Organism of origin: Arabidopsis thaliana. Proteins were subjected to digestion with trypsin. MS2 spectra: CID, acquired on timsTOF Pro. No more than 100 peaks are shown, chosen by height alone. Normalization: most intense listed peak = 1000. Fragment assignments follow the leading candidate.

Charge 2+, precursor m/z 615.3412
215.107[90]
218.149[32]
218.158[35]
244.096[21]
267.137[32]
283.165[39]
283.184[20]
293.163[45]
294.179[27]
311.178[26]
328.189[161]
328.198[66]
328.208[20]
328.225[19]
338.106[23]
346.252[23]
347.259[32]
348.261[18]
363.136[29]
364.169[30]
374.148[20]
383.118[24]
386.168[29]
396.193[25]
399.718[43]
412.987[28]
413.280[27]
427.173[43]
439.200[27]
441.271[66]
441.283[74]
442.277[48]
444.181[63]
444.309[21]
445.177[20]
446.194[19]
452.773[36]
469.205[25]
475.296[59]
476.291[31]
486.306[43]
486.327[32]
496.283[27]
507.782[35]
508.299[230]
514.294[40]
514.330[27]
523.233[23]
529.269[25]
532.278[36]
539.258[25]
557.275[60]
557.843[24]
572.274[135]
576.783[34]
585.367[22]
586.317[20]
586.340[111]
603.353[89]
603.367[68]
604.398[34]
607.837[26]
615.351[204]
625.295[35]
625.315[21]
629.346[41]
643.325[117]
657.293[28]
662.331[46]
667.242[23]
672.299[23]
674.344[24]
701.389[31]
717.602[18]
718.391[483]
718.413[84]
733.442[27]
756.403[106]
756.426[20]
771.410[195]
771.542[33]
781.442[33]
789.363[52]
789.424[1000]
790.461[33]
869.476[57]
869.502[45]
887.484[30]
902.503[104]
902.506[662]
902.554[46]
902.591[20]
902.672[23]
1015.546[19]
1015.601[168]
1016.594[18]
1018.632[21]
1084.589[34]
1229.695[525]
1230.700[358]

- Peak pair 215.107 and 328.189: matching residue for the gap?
  The match is leucine or isoleucine (L/I): gap 113.082, residue mass 113.084.

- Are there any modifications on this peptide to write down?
  No, there is none to report.

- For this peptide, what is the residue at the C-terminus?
  Lysine, written K.

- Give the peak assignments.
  {"218.149": "y2", "346.252": "y3", "475.296": "y4", "603.353": "y5", "718.391": "y6", "789.424": "y7", "902.503": "y8", "1015.601": "y9", "508.299": "y9 2+", "557.843": "y10 2+", "215.107": "b2", "328.189": "b3", "441.271": "b4", "586.317": "y5-NH3", "771.410": "y7-H2O", "413.280": "a4", "615.351": "precursor 2+", "1229.695": "precursor", "1230.700": "precursor 13C"}

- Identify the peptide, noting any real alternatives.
  DVIIADQEKAK (prob. 0.99)

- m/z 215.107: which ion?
  mz=215.107; ion=b2; description=the first 2 residues (DV), charge 1+

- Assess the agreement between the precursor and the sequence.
  Computed m/z 615.3404, giving +1.2 ppm error.